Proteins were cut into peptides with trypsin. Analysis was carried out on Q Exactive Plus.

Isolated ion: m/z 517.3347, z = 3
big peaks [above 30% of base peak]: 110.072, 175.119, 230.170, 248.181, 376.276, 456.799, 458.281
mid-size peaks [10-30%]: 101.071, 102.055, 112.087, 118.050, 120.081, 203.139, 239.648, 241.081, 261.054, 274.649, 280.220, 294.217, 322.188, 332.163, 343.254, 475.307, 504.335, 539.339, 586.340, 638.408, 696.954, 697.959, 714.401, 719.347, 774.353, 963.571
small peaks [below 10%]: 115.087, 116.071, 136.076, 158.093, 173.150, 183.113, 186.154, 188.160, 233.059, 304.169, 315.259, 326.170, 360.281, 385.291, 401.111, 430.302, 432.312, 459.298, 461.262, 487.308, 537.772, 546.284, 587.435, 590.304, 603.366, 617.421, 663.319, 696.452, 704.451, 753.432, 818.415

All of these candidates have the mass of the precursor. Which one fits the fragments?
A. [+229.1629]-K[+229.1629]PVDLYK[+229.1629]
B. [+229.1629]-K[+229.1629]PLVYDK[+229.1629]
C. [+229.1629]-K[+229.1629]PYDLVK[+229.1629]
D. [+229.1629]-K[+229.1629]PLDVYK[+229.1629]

D: [+229.1629]-K[+229.1629]PLDVYK[+229.1629]. Counting the matched b and y ions gives 5 for A, 5 for B, 4 for C and 7 for D.

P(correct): 99%
Assigned peaks:
230.170  intact tag
376.276  y1
456.799  b4 2+
638.408  y3
963.571  y6
294.217  b1 2+
539.339  y2
136.076  immonium Y
753.432  y4